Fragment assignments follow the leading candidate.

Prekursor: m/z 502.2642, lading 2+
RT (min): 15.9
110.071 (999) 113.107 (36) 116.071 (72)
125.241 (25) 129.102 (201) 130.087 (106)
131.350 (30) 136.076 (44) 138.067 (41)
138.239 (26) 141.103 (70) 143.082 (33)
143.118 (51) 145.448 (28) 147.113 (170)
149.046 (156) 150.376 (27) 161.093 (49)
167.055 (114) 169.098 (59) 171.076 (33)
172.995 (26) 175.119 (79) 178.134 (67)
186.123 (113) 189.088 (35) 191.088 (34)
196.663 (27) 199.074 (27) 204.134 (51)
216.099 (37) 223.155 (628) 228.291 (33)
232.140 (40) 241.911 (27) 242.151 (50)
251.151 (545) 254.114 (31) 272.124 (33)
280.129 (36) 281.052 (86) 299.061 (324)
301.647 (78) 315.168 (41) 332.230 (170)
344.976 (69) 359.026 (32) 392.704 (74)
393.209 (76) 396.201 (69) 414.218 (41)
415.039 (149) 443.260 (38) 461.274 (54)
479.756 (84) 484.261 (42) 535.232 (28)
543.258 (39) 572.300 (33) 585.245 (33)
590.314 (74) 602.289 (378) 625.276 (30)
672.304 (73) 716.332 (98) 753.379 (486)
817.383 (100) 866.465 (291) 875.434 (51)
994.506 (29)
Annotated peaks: {"imm H": 110.071, "y1-H2O": 129.102, "y1-NH3": 130.087, "imm Y": 136.076, "y1": 147.113, "a2": 223.155, "b2": 251.151, "EK(cam) internal": 315.168, "y2": 332.230, "b3-H2O": 396.201, "b3": 414.218, "y3-H2O": 443.260, "y3": 461.274, "b4": 543.258, "y4-H2O": 572.300, "y4": 590.314, "b5": 672.304, "y5": 753.379, "y6": 866.465}
Top candidate: HLYEEK(cam)K
Confidence in the match: 0.75
Precursor neutral mass: 1002.514 Da

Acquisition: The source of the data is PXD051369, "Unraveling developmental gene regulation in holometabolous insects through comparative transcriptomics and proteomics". Organism: Bombyx mori. The digest was prepared with trypsin. Spectra were acquired by HCD fragmentation; the instrument was Orbitrap Exploris 480.